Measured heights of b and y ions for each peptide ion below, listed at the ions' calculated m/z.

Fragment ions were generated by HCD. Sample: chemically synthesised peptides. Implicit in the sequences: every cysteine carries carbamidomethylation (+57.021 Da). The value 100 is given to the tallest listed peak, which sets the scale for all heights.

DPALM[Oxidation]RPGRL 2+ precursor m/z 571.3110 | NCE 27
<mz>132.102</mz><i>1</i> <y1>
<mz>213.087</mz><i>1</i> <b2>
<mz>284.124</mz><i>1</i> <b3>
<mz>397.208</mz><i>1</i> <b4>
<mz>442.277</mz><i>1</i> <y4>
<mz>465.271</mz><i>1</i> <y8^2>
<mz>505.764</mz><i>1</i> <b9^2>
<mz>513.797</mz><i>100</i> <y9^2>
<mz>700.345</mz><i>1</i> <b6>

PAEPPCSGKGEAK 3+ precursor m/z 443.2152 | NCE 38
<mz>147.113</mz><i>48</i> <y1>
<mz>169.097</mz><i>100</i> <b2>
<mz>218.150</mz><i>61</i> <y2>
<mz>298.140</mz><i>77</i> <b3>
<mz>395.193</mz><i>77</i> <b4>
<mz>404.214</mz><i>42</i> <y4>
<mz>467.227</mz><i>73</i> <y9^2>
<mz>515.753</mz><i>49</i> <y10^2>
<mz>589.330</mz><i>25</i> <y6>
<mz>676.362</mz><i>58</i> <y7>
<mz>836.393</mz><i>24</i> <y8>
<mz>933.446</mz><i>88</i> <y9>

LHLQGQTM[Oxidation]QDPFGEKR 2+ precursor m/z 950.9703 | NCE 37
<mz>175.119</mz><i>16</i> <y1>
<mz>251.150</mz><i>86</i> <b2>
<mz>303.214</mz><i>16</i> <y2>
<mz>364.234</mz><i>33</i> <b3>
<mz>432.257</mz><i>2</i> <y3>
<mz>489.278</mz><i>3</i> <y4>
<mz>492.293</mz><i>3</i> <b4>
<mz>549.314</mz><i>2</i> <b5>
<mz>677.373</mz><i>4</i> <b6>
<mz>733.399</mz><i>100</i> <y6>
<mz>778.421</mz><i>2</i> <b7>
<mz>848.426</mz><i>3</i> <y7>
<mz>976.485</mz><i>3</i> <y8>

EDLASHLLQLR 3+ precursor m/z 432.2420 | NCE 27
<mz>175.119</mz><i>8</i> <y1>
<mz>288.203</mz><i>5</i> <y2>
<mz>390.248</mz><i>40</i> <y6^2>
<mz>416.262</mz><i>22</i> <y3>
<mz>433.764</mz><i>52</i> <y7^2>
<mz>469.283</mz><i>100</i> <y8^2>
<mz>525.825</mz><i>27</i> <y9^2>
<mz>529.346</mz><i>27</i> <y4>
<mz>583.338</mz><i>12</i> <y10^2>
<mz>642.430</mz><i>35</i> <y5>

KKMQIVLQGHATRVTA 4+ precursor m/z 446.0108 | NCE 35
<mz>129.102</mz><i>32</i> <b2^2>
<mz>191.103</mz><i>8</i> <y2>
<mz>257.197</mz><i>4</i> <b2>
<mz>290.171</mz><i>1</i> <y3>
<mz>315.194</mz><i>3</i> <b5^2>
<mz>351.865</mz><i>2</i> <y10^3>
<mz>378.212</mz><i>42</i> <y7^2>
<mz>388.238</mz><i>6</i> <b3>
<mz>406.722</mz><i>32</i> <y8^2>
<mz>446.272</mz><i>13</i> <y4>
<mz>470.752</mz><i>32</i> <y9^2>
<mz>513.810</mz><i>1</i> <b9^2>
<mz>516.296</mz><i>8</i> <b4>
<mz>527.294</mz><i>100</i> <y10^2>
<mz>547.320</mz><i>37</i> <y5>
<mz>551.647</mz><i>7</i> <y15^3>
<mz>576.828</mz><i>50</i> <y11^2>
<mz>618.357</mz><i>70</i> <y6>
<mz>629.380</mz><i>12</i> <b5>
<mz>633.370</mz><i>6</i> <y12^2>
<mz>728.449</mz><i>2</i> <b6>
<mz>755.416</mz><i>20</i> <y7>
<mz>812.437</mz><i>57</i> <y8>
<mz>940.496</mz><i>15</i> <y9>
<mz>1053.580</mz><i>4</i> <y10>

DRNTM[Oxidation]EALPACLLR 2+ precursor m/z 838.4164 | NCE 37
<mz>175.119</mz><i>100</i> <y1>
<mz>272.135</mz><i>20</i> <b2>
<mz>288.203</mz><i>9</i> <y2>
<mz>386.178</mz><i>7</i> <b3>
<mz>401.287</mz><i>6</i> <y3>
<mz>561.318</mz><i>8</i> <y4>
<mz>729.408</mz><i>74</i> <y6>
<mz>780.903</mz><i>17</i> <y13^2>
<mz>842.492</mz><i>25</i> <y7>
<mz>913.529</mz><i>39</i> <y8>
<mz>947.425</mz><i>16</i> <b8>
<mz>1042.571</mz><i>19</i> <y9>

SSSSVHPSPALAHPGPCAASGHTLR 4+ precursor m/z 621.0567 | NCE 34
<mz>175.071</mz><i>18</i> <b2>
<mz>175.119</mz><i>30</i> <y1>
<mz>195.115</mz><i>3</i> <y5^3>
<mz>263.658</mz><i>10</i> <y4^2>
<mz>288.203</mz><i>2</i> <y2>
<mz>292.169</mz><i>9</i> <y5^2>
<mz>335.685</mz><i>8</i> <y6^2>
<mz>357.178</mz><i>7</i> <y10^3>
<mz>371.204</mz><i>5</i> <y7^2>
<mz>389.251</mz><i>12</i> <y3>
<mz>408.536</mz><i>9</i> <y12^3>
<mz>420.211</mz><i>4</i> <b13^3>
<mz>454.223</mz><i>9</i> <y13^3>
<mz>526.310</mz><i>5</i> <y4>
<mz>535.264</mz><i>23</i> <y10^2>
<mz>539.276</mz><i>5</i> <y16^3>
<mz>557.263</mz><i>14</i> <b17^3>
<mz>563.775</mz><i>17</i> <y11^2>
<mz>571.627</mz><i>15</i> <y17^3>
<mz>583.331</mz><i>17</i> <y5>
<mz>585.263</mz><i>20</i> <b6>
<mz>600.637</mz><i>3</i> <y18^3>
<mz>612.301</mz><i>100</i> <y12^2>
<mz>632.988</mz><i>3</i> <y19^3>
<mz>670.363</mz><i>35</i> <y6>
<mz>678.674</mz><i>10</i> <y20^3>
<mz>680.831</mz><i>6</i> <y13^2>
<mz>706.849</mz><i>5</i> <b15^2>
<mz>716.349</mz><i>9</i> <y14^2>
<mz>741.400</mz><i>30</i> <y7>
<mz>769.348</mz><i>8</i> <b8>
<mz>769.703</mz><i>7</i> <b24^3>
<mz>769.719</mz><i>7</i> <y23^3>
<mz>812.437</mz><i>13</i> <y8>
<mz>835.391</mz><i>10</i> <b17^2>
<mz>856.936</mz><i>13</i> <y17^2>
<mz>870.910</mz><i>5</i> <b18^2>
<mz>900.452</mz><i>8</i> <y18^2>
<mz>937.437</mz><i>7</i> <b10>
<mz>948.979</mz><i>20</i> <y19^2>
<mz>1050.521</mz><i>5</i> <b11>
<mz>1069.521</mz><i>4</i> <y10>
<mz>1121.559</mz><i>13</i> <b12>
<mz>1126.542</mz><i>6</i> <y11>
<mz>1223.595</mz><i>17</i> <y12>
<mz>1258.617</mz><i>5</i> <b13>

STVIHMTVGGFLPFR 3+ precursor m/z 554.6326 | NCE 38
<mz>175.119</mz><i>50</i> <y1>
<mz>189.087</mz><i>9</i> <b2>
<mz>210.124</mz><i>11</i> <y3^2>
<mz>288.155</mz><i>3</i> <b3>
<mz>322.187</mz><i>12</i> <y2>
<mz>419.240</mz><i>100</i> <y3>
<mz>532.324</mz><i>24</i> <y4>
<mz>538.298</mz><i>17</i> <b5>
<mz>669.339</mz><i>14</i> <b6>
<mz>679.393</mz><i>9</i> <y5>
<mz>736.414</mz><i>15</i> <y6>
<mz>737.405</mz><i>2</i> <y13^2>
<mz>770.387</mz><i>8</i> <b7>
<mz>793.436</mz><i>43</i> <y7>
<mz>869.455</mz><i>12</i> <b8>
<mz>892.504</mz><i>9</i> <y8>
<mz>983.498</mz><i>7</i> <b10>
<mz>993.552</mz><i>13</i> <y9>
<mz>1124.592</mz><i>12</i> <y10>

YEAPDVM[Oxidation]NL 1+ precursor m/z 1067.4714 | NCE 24
<mz>293.113</mz><i>1</i> <b2>
<mz>364.150</mz><i>2</i> <b3>
<mz>393.180</mz><i>10</i> <y3>
<mz>461.203</mz><i>1</i> <b4>
<mz>492.249</mz><i>5</i> <y4>
<mz>576.230</mz><i>3</i> <b5>
<mz>607.276</mz><i>1</i> <y5>
<mz>675.298</mz><i>28</i> <b6>
<mz>704.328</mz><i>100</i> <y6>
<mz>775.365</mz><i>52</i> <y7>
<mz>822.334</mz><i>23</i> <b7>
<mz>904.408</mz><i>1</i> <y8>
<mz>936.377</mz><i>12</i> <b8>

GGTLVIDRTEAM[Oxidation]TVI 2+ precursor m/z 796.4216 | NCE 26
<mz>132.102</mz><i>3</i> <y1>
<mz>216.098</mz><i>17</i> <b3>
<mz>231.170</mz><i>18</i> <y2>
<mz>329.182</mz><i>40</i> <b4>
<mz>332.218</mz><i>9</i> <y3>
<mz>428.250</mz><i>59</i> <b5>
<mz>479.253</mz><i>7</i> <y4>
<mz>541.334</mz><i>15</i> <b6>
<mz>550.291</mz><i>3</i> <y5>
<mz>557.299</mz><i>10</i> <b11^2>
<mz>630.816</mz><i>58</i> <b12^2>
<mz>656.361</mz><i>4</i> <b7>
<mz>681.340</mz><i>100</i> <b13^2>
<mz>730.874</mz><i>16</i> <b14^2>
<mz>812.462</mz><i>11</i> <b8>
<mz>913.510</mz><i>13</i> <b9>
<mz>936.482</mz><i>3</i> <y8>
<mz>1042.553</mz><i>43</i> <b10>
<mz>1051.509</mz><i>14</i> <y9>
<mz>1113.590</mz><i>42</i> <b11>
<mz>1164.593</mz><i>31</i> <y10>
<mz>1260.625</mz><i>32</i> <b12>
<mz>1263.661</mz><i>12</i> <y11>
<mz>1361.673</mz><i>19</i> <b13>
<mz>1460.741</mz><i>2</i> <b14>